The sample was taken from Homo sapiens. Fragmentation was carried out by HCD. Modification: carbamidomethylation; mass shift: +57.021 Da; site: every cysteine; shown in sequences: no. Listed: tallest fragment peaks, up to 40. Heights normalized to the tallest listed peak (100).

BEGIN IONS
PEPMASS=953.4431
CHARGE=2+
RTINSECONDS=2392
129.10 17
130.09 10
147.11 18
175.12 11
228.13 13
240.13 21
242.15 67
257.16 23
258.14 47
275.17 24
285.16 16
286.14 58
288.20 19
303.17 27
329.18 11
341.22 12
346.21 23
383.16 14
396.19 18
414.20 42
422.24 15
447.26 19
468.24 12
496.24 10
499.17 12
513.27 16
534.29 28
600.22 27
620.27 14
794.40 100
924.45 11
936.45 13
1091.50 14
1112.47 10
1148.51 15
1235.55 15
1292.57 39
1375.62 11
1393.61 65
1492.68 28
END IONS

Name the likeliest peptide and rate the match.
GDLQVTGSGHCPYSTAQK
Assignment confidence: 99%
Alternatives: -

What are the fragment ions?
y1-18: 129.10
y1-17: 130.09
y1: 147.11
QV internal: 228.13
LQ internal: 242.15
y2-18: 257.16
a3: 258.14
y2: 275.17
b3: 286.14
y3-17: 329.18
LQV internal: 341.22
y3: 346.21
b4-18: 396.19
b4: 414.20
y4: 447.26
b5-17: 496.24
b5: 513.27
y5: 534.29
y7: 794.40
y9: 1091.50
b11: 1112.47
y10: 1148.51
y11: 1235.55
y12: 1292.57
y13-18: 1375.62
y13: 1393.61
y14: 1492.68

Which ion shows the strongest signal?
At m/z 794.40 the ion is y7, which denotes the last 7 residues (PYSTAQK), charge 1+.